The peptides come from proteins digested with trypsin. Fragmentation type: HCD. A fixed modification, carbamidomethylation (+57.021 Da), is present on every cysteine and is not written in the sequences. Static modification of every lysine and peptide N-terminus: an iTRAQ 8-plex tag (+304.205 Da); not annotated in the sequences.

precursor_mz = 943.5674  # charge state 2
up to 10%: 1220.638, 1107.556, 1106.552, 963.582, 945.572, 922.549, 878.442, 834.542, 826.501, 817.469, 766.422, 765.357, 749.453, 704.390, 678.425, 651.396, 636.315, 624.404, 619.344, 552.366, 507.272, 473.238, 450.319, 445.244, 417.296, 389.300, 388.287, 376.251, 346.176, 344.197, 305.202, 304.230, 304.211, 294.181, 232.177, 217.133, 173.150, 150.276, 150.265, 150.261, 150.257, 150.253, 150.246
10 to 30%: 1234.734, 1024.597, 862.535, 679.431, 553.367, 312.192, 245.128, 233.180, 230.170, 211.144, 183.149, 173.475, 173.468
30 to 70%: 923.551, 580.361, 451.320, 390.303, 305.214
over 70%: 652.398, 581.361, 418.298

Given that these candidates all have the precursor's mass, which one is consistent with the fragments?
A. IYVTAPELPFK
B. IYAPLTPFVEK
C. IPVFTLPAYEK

Option: B; peptide: IYAPLTPFVEK.

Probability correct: 99%
Peak identities:
| m/z | ion |
|---|---|
| 183.149 | int PL-CO |
| 211.144 | int PL |
| 217.133 | int PF-CO |
| 245.128 | int PF |
| 294.181 | int PLT-H2O |
| 305.214 | whole tag |
| 312.192 | int PLT |
| 344.197 | int PFV |
| 346.176 | int TPF |
| 390.303 | a1 |
| 418.298 | b1 |
| 445.244 | int YAPL |
| 451.320 | y1 |
| 473.238 | int PFVE |
| 553.367 | a2 |
| 580.361 | y2 |
| 581.361 | b2 |
| 624.404 | a3 |
| 652.398 | b3 |
| 679.431 | y3 |
| 749.453 | b4 |
| 826.501 | y4 |
| 834.542 | a5 |
| 862.535 | b5 |
| 923.551 | y5 |
| 945.572 | b6-H2O |
| 963.582 | b6 |
| 1024.597 | y6 |
| 1234.734 | y8 |